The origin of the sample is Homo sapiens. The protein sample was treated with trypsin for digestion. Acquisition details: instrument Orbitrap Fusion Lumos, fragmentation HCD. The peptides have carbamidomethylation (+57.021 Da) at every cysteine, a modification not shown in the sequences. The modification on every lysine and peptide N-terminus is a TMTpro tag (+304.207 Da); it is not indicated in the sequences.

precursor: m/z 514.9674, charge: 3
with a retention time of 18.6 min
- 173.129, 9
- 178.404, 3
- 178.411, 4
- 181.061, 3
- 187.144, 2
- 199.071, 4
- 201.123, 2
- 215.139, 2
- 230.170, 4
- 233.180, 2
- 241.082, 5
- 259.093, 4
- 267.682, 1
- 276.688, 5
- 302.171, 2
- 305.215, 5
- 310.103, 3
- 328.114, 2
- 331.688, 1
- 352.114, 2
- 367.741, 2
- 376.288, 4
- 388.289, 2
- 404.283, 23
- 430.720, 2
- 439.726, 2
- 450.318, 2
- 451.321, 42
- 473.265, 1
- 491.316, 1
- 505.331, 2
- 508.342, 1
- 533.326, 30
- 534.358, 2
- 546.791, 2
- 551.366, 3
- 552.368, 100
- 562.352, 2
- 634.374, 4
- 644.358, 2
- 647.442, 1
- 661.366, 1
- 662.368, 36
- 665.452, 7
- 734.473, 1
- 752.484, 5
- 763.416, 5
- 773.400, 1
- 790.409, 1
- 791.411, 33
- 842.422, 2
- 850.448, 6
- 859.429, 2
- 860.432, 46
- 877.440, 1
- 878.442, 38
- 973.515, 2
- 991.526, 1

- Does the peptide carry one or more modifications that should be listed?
  No, nothing to report.

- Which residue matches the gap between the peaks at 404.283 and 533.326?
  Gap 129.043: glutamate (E), residue mass 129.043.

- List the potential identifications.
  1. VEEESITK - 99%

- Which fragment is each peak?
  173.129 int(SI-CO)
187.144 int(IT-CO)
201.123 int(SI)
215.139 int(IT)
241.082 int(EE-H2O)
259.093 int(EE)
267.682 y2-H2O++
276.688 y2++
302.171 int(SIT)
305.215 cleaved tag
367.741 y4-H2O++
376.288 a1
404.283 b1
451.321 y1
505.331 a2
533.326 b2
534.358 y2-H2O
552.368 y2
634.374 a3
644.358 b3-H2O
647.442 y3-H2O
662.368 b3
665.452 y3
734.473 y4-H2O
752.484 y4
763.416 a4
773.400 b4-H2O
791.411 b4
850.448 a5
860.432 b5-H2O
878.442 b5
973.515 b6-H2O
991.526 b6

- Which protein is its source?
  CAP-Gly domain-containing linker protein 1 (CLIP1, P30622), residues 445 to 452; number of other genes with the same peptide: 1.

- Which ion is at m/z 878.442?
  m/z 878.442: b5, the first 5 residues (VEEES), charge 1+.

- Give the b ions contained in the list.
  b1, b2, b3, b4, b5 and b6.